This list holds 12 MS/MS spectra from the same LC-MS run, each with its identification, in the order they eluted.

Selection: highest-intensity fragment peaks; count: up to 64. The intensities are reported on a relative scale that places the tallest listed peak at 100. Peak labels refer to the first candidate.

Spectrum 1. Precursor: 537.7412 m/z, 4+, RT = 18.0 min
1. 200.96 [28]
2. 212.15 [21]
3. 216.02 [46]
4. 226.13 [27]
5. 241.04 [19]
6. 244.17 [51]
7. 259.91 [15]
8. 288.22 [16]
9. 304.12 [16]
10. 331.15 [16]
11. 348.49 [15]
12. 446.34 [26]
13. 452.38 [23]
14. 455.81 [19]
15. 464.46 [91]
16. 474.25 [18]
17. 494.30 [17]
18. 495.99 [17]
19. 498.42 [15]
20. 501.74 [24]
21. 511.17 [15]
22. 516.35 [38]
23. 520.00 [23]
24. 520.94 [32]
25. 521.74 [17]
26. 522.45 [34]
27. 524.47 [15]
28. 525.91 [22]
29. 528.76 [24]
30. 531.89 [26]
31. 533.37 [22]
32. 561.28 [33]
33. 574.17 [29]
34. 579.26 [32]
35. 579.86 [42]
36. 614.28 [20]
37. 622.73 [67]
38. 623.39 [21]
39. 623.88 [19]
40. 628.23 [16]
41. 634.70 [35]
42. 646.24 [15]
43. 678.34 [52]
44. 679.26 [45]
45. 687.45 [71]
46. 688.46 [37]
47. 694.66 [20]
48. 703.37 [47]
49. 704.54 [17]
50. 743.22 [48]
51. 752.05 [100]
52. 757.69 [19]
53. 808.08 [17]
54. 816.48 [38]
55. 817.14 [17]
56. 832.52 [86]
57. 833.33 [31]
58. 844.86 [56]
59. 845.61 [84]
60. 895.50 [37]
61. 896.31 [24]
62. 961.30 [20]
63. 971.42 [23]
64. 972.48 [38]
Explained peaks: b3-H2O at 212.15; y2 at 331.15; y7(2+) at 464.46; y12(3+) at 501.74; parent-H2O(4+) at 533.37; y9(2+) at 579.26; y10(2+) at 622.73; b7-H2O at 628.23; b7 at 646.24; y11(2+) at 687.45; y12(2+) at 752.05; y13(2+) at 816.48; y14(2+) or b16(2+) at 844.86; y15(2+) at 895.50
Best match: ASAETGEEESDDQNKPERR
Confidence in the match: 99%
Explained intensity: 30%

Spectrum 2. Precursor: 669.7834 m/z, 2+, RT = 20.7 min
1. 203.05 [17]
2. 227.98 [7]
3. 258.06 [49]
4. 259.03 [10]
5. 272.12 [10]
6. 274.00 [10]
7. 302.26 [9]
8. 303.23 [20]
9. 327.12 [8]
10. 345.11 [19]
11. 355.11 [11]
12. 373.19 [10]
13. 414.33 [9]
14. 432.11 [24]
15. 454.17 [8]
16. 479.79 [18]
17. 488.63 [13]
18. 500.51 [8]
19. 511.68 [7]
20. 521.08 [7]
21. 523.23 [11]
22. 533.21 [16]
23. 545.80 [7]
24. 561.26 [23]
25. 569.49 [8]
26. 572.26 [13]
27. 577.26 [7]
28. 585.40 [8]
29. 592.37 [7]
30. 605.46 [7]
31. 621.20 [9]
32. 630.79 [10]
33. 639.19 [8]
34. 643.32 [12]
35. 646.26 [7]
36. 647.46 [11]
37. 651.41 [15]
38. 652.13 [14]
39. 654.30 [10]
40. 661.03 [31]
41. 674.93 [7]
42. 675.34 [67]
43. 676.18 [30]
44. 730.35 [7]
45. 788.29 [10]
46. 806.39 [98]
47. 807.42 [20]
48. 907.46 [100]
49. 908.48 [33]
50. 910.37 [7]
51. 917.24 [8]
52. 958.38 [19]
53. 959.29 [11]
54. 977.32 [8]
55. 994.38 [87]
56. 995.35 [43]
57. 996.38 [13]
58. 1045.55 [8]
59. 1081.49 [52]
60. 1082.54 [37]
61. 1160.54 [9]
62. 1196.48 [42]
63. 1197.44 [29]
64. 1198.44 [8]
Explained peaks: b3 at 258.06; y2 at 303.23; b4-H2O at 327.12; b4 at 345.11; b5 or y3 at 432.11; y7(2+) at 454.17; b6 at 533.21; y4 at 561.26; b7-H2O at 646.26; parent-H2O(2+) at 661.03; y5 at 675.34; y5+i at 676.18; y6-H2O at 788.29; y6 at 806.39; y6+i at 807.42; y7 at 907.46; y7+i at 908.48; y8-NH3 at 977.32; y8 at 994.38; y8+i at 995.35; y9 at 1081.49; y9+i at 1082.54; y10 at 1196.48; y10+i at 1197.44
Best match: AADSSTMNEEQR
Confidence in the match: 99%
Explained intensity: 68%

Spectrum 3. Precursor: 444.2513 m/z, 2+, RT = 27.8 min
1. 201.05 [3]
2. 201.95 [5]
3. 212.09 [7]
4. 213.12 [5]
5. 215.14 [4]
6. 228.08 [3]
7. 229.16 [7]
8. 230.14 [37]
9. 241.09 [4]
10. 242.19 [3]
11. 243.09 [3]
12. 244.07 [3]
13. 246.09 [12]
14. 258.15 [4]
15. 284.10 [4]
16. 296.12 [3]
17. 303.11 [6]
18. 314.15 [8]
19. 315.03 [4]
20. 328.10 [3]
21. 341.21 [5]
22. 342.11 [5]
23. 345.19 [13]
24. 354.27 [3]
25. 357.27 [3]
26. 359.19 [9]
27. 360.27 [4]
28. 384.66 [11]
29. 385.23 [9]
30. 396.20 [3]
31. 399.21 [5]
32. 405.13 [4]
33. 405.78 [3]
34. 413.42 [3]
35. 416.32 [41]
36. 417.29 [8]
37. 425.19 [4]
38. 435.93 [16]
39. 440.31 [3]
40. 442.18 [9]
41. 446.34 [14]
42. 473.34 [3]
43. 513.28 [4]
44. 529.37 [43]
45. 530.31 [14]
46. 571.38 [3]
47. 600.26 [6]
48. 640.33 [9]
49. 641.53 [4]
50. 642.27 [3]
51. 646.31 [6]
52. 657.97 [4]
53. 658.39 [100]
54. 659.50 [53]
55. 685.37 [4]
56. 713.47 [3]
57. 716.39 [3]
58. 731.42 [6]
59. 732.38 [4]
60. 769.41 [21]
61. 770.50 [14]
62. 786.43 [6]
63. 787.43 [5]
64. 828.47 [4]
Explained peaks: b2-H2O at 212.09; y2-NH3 at 229.16; b2 at 230.14; y2 at 246.09; b3-H2O at 341.21; y3 at 345.19; b3 at 359.19; y4-NH3 at 399.21; y4 at 416.32; y4+i at 417.29; y5 at 529.37; y5+i at 530.31; y6-H2O at 640.33; b6 at 642.27; y6 at 658.39; y6+i at 659.50; a7 at 685.37; b7 at 713.47; y7-NH3 at 769.41; y7-NH3+i at 770.50; y7 at 786.43
Best match: TQEIAVAR
Confidence in the match: 99%
Explained intensity: 66%

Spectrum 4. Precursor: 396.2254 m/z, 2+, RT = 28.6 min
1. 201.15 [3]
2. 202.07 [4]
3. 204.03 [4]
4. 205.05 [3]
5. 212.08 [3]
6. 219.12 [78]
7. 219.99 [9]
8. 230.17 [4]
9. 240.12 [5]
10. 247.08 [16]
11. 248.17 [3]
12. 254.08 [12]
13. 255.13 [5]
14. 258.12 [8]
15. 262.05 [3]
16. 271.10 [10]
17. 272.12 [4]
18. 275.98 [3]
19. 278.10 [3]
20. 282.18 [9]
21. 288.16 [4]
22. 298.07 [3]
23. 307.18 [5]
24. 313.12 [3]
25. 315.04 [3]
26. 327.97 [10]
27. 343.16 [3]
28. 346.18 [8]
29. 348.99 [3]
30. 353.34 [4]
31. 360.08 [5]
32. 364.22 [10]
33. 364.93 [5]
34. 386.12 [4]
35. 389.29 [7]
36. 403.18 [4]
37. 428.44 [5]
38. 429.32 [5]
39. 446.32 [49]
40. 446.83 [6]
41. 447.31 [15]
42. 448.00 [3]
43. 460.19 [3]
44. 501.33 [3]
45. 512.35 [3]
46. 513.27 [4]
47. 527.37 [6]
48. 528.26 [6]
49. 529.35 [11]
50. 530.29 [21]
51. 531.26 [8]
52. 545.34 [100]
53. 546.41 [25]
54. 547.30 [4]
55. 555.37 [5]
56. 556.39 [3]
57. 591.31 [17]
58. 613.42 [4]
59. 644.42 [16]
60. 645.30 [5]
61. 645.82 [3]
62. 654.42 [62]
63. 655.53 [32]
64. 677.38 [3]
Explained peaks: a2 at 219.12; b2 at 247.08; y2-NH3 at 271.10; y2 at 288.16; b3 at 346.18; y3 at 389.29; b4 at 403.18; y4 at 446.32; y5-H2O at 527.37; y5 at 545.34; y5+i at 546.41; y6 at 644.42; y6+i at 645.30
Best match: M(+15.99)VVGTLR
Confidence in the match: 99%
Explained intensity: 47%

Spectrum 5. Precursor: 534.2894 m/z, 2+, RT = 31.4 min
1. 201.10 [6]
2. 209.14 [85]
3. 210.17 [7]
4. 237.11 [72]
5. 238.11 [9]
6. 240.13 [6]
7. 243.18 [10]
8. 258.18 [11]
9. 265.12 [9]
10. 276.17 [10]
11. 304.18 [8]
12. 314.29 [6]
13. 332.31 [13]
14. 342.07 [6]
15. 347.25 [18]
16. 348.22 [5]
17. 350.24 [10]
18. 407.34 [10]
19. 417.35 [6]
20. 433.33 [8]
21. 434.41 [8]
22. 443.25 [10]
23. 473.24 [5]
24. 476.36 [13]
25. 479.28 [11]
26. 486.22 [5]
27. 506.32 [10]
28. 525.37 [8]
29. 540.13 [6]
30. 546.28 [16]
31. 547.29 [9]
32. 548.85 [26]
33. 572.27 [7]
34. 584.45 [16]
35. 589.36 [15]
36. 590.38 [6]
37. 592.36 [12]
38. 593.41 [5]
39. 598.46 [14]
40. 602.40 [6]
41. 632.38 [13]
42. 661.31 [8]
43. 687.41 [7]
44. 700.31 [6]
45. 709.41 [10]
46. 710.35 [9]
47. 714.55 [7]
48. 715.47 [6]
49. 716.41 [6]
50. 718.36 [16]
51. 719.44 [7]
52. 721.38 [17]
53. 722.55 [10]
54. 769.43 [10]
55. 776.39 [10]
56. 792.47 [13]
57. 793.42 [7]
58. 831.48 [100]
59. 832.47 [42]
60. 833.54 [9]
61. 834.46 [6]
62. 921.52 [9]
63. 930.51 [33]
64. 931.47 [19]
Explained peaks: a2 at 209.14; b2 at 237.11; y2-H2O at 258.18; y2 at 276.17; b3-H2O at 332.31; y3 at 347.25; b3 at 350.24; y4 at 476.36; b4 at 479.28; parent-H2O(2+) at 525.37; y5-NH3 at 572.27; y5 at 589.36; y5+i at 590.38; b5 at 592.36; b5+i at 593.41; y6-H2O at 700.31; y6 at 718.36; y6+i at 719.44; b6 at 721.38; b6+i at 722.55; b7 at 792.47; b7+i at 793.42; y7 at 831.48; y7+i at 832.47; b8 at 921.52; y8 at 930.51; y8+i at 931.47
Best match: HVIELEAEK
Confidence in the match: 99%
Explained intensity: 64%

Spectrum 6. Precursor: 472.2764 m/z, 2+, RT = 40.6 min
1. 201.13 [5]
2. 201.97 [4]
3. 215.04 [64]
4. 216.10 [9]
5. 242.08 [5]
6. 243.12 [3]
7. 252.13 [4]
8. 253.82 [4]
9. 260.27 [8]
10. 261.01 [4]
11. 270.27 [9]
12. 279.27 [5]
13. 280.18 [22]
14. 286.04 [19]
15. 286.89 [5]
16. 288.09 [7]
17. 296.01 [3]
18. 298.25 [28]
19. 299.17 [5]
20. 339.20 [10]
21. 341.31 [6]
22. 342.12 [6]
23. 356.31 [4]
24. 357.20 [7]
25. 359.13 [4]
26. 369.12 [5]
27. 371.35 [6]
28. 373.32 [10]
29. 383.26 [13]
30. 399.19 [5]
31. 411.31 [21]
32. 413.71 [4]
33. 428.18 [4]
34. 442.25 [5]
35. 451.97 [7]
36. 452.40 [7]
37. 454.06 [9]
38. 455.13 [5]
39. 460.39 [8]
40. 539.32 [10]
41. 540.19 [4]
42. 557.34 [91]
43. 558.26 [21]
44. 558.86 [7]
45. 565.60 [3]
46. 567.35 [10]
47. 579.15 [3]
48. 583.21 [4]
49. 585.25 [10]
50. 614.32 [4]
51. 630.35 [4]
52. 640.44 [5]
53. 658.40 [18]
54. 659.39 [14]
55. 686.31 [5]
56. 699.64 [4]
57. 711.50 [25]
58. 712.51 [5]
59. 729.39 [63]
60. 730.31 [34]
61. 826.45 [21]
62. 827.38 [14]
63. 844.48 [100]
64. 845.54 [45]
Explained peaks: b2 at 215.04; y2 at 260.27; y5-H2O(2+) at 270.27; b3 at 286.04; a4 at 359.13; b4-H2O at 369.12; y3 at 373.32; y4-H2O at 442.25; y5-H2O at 539.32; y5-H2O+i at 540.19; y5 at 557.34; y5+i at 558.26; y6-H2O at 640.44; y6 at 658.40; y7-H2O at 711.50; y7-H2O+i at 712.51; y7 at 729.39; y7+i at 730.31; y8-H2O at 826.45; y8-H2O+i at 827.38; y8 at 844.48; y8+i at 845.54
Best match: VDATPSLIK
Confidence in the match: 99%
Explained intensity: 66%

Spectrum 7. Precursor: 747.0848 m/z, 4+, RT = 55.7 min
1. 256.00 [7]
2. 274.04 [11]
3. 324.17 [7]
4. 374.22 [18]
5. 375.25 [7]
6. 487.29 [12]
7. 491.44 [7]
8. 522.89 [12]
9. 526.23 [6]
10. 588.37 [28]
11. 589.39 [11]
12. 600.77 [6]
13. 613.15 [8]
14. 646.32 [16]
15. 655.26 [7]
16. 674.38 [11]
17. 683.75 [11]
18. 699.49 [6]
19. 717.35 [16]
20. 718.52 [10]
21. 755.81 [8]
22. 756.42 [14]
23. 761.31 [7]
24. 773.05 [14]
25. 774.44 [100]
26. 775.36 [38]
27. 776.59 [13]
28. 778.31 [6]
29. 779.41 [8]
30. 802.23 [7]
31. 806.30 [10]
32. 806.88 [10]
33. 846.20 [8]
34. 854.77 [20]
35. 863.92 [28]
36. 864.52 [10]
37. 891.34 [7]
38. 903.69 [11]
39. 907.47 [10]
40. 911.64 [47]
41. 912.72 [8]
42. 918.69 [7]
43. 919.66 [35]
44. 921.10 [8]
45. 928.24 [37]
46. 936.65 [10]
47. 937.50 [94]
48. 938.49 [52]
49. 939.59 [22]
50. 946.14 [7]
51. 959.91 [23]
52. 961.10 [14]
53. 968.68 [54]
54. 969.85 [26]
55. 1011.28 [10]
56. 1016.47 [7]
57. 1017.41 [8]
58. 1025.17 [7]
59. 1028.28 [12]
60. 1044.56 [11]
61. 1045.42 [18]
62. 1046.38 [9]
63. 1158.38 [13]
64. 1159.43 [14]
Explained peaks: b3 at 324.17; y3 at 374.22; y4 at 487.29; b5 at 526.23; y5 at 588.37; y5+i at 589.39; b6 at 655.26; y6 at 717.35; y7-H2O at 756.42; b13(2+) at 773.05; y7 at 774.44; y7+i at 775.36; b7 at 802.23; b14(2+) at 854.77; b15(2+) at 911.64; y8 at 937.50; y8+i at 938.49; b16(2+) at 968.68; a9 at 1017.41; b17(2+) at 1025.17; b9-NH3 at 1028.28; b9 at 1045.42; b9+i at 1046.38; b10 at 1158.38
Best match: ADHSDEM(+15.99)NEIKEEYNNLYGETLAQR
Confidence in the match: 99%
Explained intensity: 56%

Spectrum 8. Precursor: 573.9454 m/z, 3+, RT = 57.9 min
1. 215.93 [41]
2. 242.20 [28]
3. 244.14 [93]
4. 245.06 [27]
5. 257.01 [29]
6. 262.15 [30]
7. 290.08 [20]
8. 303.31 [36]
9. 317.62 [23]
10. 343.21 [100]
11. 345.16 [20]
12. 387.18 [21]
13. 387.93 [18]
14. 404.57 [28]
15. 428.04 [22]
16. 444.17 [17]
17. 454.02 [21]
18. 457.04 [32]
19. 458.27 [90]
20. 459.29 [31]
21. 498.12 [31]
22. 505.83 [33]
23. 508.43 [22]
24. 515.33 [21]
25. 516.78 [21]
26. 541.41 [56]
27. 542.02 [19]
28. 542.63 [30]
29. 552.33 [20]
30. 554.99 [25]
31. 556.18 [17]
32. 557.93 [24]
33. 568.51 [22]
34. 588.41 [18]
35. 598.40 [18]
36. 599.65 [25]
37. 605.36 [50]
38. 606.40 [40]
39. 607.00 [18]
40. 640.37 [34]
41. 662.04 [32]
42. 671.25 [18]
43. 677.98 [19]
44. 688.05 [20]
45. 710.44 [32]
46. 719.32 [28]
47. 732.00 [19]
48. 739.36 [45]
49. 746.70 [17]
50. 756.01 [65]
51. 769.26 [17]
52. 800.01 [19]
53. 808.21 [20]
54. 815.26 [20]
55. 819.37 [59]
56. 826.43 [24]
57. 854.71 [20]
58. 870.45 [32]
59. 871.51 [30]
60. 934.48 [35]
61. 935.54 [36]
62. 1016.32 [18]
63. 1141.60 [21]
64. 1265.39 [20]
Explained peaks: b2 at 244.14; y5(2+) at 303.31; b3 at 343.21; b4 at 444.17; y4 at 458.27; y4+i at 459.29; b5 at 515.33; y5 at 605.36; y14(2+) at 739.36; y7 at 819.37; y8 at 934.48; b10 at 1016.32
Best match: NEVTAGDVDDVM(+15.99)GILR
Confidence in the match: 99%
Explained intensity: 31%

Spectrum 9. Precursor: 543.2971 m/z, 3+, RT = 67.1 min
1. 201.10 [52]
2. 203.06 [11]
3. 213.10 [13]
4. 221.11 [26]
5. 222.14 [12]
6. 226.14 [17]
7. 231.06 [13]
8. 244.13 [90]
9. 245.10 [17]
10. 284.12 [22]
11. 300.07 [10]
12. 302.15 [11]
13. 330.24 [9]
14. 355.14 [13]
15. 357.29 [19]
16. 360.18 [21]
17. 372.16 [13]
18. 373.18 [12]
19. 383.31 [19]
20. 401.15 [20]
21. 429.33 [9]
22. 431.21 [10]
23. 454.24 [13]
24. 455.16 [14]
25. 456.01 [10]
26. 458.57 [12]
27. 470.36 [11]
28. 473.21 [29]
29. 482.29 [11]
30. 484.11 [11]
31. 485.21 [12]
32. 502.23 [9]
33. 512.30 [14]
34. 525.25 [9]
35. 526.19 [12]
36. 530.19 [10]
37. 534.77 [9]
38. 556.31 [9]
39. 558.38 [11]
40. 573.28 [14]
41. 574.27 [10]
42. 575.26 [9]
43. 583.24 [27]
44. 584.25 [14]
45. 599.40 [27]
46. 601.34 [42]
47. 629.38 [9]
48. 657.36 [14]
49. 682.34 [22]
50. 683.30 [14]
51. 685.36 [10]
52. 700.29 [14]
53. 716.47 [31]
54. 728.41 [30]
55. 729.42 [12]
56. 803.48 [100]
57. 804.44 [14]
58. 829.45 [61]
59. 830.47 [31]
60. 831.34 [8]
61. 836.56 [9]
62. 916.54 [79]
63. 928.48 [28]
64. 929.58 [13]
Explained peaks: b2 at 201.10; y2-H2O at 226.14; y2 at 244.13; b3-H2O at 284.12; b3 at 302.15; y3 at 357.29; b4 at 401.15; y4 at 470.36; a5 at 502.23; b5 at 530.19; a6 at 573.28; b6-H2O at 583.24; y5 at 599.40; b6 at 601.34; b7-H2O at 682.34; b7 at 700.29; y6 at 728.41; y6+i at 729.42; y7 at 829.45; y7+i at 830.47; y8 at 928.48; y8+i at 929.58
Best match: AETVEAVVTEEIIPK
Confidence in the match: 99%
Explained intensity: 45%

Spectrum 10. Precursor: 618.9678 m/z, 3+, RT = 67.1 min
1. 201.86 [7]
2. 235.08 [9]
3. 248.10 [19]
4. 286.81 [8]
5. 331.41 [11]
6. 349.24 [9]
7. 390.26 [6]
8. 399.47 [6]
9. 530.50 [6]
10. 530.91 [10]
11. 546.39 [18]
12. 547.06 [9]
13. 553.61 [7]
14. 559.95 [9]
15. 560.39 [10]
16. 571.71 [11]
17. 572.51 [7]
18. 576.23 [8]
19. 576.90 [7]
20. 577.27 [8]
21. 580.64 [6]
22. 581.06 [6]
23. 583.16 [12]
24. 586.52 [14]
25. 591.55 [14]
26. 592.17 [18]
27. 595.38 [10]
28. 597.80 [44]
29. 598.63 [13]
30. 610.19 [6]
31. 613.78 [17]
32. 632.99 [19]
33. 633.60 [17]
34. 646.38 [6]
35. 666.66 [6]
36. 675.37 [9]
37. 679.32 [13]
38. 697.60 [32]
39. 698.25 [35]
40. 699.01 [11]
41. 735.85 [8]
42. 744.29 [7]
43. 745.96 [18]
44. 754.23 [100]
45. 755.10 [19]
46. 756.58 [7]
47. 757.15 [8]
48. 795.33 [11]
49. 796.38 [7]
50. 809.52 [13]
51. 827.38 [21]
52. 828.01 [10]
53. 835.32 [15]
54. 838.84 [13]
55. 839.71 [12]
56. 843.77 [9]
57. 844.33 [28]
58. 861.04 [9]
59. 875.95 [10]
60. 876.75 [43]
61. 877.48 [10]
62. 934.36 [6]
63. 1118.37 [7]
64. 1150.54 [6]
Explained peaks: y2 at 248.10; b3 at 349.24; y4 at 390.26; b9(2+) at 530.91; y15(3+) at 581.06; b10-H2O(2+) at 586.52; b10(2+) at 595.38; y10(2+) at 597.80; y11(2+) at 632.99; y12(2+) at 697.60; y13(2+) at 754.23; y7 at 795.33; y14(2+) at 827.38
Best match: NSM(+15.99)LEAIEREFEAATK
Confidence in the match: 99%
Explained intensity: 34%

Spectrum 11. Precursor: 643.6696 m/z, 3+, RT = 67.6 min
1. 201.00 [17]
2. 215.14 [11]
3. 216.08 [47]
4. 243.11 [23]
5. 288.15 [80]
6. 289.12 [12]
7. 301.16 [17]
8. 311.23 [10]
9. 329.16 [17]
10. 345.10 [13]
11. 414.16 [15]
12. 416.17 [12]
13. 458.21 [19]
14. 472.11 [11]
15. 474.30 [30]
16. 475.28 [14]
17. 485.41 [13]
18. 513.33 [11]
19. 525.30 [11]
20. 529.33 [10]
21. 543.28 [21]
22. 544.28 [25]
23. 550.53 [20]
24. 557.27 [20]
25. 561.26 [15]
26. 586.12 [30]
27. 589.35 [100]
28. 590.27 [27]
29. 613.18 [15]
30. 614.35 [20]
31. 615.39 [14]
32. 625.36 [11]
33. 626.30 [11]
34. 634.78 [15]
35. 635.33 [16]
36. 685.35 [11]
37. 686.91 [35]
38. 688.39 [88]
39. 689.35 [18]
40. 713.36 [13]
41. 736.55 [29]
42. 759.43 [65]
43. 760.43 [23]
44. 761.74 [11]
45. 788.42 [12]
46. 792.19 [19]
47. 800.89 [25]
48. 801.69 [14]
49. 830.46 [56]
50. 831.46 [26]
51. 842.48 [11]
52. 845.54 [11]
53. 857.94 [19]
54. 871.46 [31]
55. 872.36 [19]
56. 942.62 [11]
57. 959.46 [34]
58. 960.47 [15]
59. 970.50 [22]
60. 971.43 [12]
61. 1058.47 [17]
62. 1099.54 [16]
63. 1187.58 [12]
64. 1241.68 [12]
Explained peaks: b3 at 216.08; y2 at 288.15; a4 at 301.16; b4-H2O at 311.23; b4 at 329.16; b5 at 458.21; y4 at 474.30; a6 at 529.33; b11(2+) at 550.53; b6 at 557.27; b12(2+) at 586.12; y5 at 589.35; y5+i at 590.27; b7 at 614.35; y13(2+) at 686.91; y6 at 688.39; y6+i at 689.35; y14(2+) at 736.55; y7 at 759.43; y7+i at 760.43; y15(2+) at 800.89; y8 at 830.46; y8+i at 831.46; y16(2+) at 857.94; b9 at 871.46; b9+i at 872.36; y9 at 959.46; y9+i at 960.47; b10 at 970.50; b10+i at 971.43; y10 at 1058.47; b11 at 1099.54; y11 at 1187.58; b13 at 1241.68
Best match: SGALEVGKEVEAAVDADLR
Confidence in the match: 99%
Explained intensity: 71%

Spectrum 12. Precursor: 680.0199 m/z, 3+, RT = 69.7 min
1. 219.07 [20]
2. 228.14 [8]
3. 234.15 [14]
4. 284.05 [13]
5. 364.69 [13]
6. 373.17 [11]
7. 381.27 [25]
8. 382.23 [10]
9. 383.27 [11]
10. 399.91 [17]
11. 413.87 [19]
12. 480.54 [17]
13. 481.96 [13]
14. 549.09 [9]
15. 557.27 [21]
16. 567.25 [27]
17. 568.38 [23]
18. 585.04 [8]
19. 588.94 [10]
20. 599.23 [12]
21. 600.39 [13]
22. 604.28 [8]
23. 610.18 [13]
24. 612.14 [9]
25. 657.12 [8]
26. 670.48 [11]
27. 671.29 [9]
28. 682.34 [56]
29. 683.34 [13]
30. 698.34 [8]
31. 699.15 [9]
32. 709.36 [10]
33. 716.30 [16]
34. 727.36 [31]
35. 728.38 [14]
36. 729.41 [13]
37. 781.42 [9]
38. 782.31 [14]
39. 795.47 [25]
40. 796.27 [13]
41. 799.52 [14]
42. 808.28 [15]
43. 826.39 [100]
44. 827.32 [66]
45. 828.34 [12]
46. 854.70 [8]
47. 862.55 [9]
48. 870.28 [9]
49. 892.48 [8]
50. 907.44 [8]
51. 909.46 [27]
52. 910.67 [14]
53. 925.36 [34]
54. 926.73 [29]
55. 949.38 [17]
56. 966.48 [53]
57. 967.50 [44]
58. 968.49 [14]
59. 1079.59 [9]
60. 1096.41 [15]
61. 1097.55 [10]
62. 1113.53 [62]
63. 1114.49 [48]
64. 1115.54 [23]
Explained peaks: b2 at 228.14; y2 at 234.15; y3 at 381.27; b8(2+) at 413.87; y10(2+) at 557.27; y5 at 567.25; y6 at 682.34; y6+i at 683.34; b7-H2O at 709.36; b7 at 727.36; b7+i at 728.38; y7 at 795.47; y7+i at 796.27; b8 at 826.39; b8+i at 827.32; y8-NH3 at 892.48; b9-H2O at 907.44; y8 at 909.46; b9 at 925.36; y9 at 966.48; y10 at 1113.53; y10+i at 1114.49
Best match: VKDTPEGVVFGNLDSVFSK
Confidence in the match: 99%
Explained intensity: 55%

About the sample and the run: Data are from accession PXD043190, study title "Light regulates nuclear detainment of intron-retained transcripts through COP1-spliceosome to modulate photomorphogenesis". Sample source (organism): Arabidopsis thaliana. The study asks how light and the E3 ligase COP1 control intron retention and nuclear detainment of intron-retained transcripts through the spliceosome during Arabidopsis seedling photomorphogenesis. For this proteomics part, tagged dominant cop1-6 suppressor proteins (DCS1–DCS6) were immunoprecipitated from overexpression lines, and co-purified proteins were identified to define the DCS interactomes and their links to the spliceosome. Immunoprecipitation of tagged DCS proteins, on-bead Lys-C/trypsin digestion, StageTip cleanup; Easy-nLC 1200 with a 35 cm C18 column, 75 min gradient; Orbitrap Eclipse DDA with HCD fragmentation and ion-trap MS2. Experimental condition: genotype: DCS6 overexpression (YFP tag); treatment: immunoprecipitation bait DCS6 (YFP tag). The proteins had been digested by trypsin. Tandem mass spectra were obtained by HCD. Fragment tolerance: 0.5 m/z.